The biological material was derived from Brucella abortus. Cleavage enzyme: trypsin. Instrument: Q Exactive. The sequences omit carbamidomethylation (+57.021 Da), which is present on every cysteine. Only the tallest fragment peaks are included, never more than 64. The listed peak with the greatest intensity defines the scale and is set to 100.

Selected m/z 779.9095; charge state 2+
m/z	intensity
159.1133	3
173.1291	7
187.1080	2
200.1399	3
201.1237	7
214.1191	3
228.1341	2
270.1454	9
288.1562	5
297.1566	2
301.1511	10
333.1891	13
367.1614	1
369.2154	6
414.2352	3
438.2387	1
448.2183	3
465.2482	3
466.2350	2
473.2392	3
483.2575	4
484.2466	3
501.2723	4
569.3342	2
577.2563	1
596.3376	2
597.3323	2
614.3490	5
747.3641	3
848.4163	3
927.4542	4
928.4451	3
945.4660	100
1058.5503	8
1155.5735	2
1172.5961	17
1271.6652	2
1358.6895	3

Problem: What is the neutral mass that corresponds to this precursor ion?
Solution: 1557.804 Da [(m/z − 1.00728) × 2].

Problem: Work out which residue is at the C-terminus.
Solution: R (arginine).

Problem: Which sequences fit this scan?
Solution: {"SLSVNIPTGIEDGTR": "99%"}

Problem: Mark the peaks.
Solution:
945.4660 → y9
1172.5961 → y11
333.1891 → y3
301.1511 → int(SVN)
270.1454 → b3-H2O
1058.5503 → y10
201.1237 → b2
173.1291 → a2
369.2154 → b4-H2O
614.3490 → b6
288.1562 → b3
927.4542 → y9-H2O
501.2723 → b5
483.2575 → b5-H2O
448.2183 → y4
1358.6895 → y13
484.2466 → b5-NH3
848.4163 → y8
928.4451 → y9-NH3
747.3641 → y7
200.1399 → int(NI-CO)
414.2352 → int(LSVN)
473.2392 → y9^2
214.1191 → int(VN)
159.1133 → int(SV-CO)
187.1080 → int(SV)
228.1341 → int(NI)
1271.6652 → y12
1155.5735 → y11-NH3
596.3376 → b6-H2O
597.3323 → b6-NH3
577.2563 → y5

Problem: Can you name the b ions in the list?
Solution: b2, b3, b5 and b6.